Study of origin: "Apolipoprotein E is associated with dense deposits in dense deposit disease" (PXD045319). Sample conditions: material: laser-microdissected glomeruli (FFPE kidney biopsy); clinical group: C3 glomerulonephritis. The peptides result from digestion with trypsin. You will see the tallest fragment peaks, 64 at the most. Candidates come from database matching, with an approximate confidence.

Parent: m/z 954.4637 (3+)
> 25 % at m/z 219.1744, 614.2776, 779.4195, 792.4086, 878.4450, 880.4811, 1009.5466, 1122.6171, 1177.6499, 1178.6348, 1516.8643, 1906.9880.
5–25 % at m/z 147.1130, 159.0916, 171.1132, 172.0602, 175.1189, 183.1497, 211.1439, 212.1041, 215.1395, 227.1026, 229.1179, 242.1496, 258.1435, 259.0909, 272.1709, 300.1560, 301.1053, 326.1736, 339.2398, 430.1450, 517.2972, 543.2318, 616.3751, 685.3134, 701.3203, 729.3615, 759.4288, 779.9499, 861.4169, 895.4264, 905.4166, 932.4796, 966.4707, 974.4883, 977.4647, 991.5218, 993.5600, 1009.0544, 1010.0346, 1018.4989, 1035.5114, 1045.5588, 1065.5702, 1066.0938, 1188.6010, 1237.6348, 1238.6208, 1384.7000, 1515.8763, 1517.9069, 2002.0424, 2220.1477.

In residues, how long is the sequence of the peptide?
Length: 24 residues.

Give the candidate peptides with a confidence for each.
MKGNFTLPEVAEC[+57.0215]FDEITYVELQK
How sure: near certain, 99%

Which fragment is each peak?
147.1130 [y1], 517.2972 [y4], 616.3751 [y5], 779.4195 [y6], 880.4811 [y7], 993.5600 [y8], 1122.6171 [y9], 1237.6348 [y10], 1384.7000 [y11], 792.4086 [b7], 1018.4989 [b9], 1188.6010 [b11], 258.1435 [y2-NH3], 300.1560 [internal EVA], 326.1736 [internal PEV]